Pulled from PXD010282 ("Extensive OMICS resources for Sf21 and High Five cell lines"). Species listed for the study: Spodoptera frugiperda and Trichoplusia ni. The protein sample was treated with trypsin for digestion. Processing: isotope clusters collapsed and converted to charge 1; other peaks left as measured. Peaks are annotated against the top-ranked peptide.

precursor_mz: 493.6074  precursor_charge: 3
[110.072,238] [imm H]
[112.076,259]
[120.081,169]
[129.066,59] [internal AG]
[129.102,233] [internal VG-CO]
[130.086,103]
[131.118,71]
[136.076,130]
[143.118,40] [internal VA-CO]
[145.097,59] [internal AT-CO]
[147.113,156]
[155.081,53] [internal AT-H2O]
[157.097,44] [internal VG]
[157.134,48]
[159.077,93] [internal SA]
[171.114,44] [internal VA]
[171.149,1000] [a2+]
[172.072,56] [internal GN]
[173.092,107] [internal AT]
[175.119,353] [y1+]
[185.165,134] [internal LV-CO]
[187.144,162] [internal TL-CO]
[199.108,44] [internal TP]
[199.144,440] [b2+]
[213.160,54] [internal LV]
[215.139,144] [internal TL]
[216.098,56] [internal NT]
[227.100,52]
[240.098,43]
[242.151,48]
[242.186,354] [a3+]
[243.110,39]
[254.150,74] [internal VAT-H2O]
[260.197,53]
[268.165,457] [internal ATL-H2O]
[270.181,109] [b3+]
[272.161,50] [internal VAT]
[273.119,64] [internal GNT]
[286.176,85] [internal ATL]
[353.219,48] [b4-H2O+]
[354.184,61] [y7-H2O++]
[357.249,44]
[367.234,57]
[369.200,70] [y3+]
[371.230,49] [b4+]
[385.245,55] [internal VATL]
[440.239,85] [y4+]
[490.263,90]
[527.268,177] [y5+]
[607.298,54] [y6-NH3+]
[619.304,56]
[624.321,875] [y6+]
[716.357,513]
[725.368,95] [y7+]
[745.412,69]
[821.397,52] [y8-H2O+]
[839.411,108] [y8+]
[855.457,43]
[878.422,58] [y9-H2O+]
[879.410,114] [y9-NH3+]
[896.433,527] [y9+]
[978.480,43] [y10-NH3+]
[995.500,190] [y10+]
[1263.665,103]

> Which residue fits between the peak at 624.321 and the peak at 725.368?
The peaks are 101.047 apart, matching threonine (T) with residue mass 101.048.

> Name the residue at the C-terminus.
Arginine [R].

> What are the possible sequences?
  VVATLVGNTPSAGHR (firm, 99%)

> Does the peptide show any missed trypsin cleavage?
No site was missed.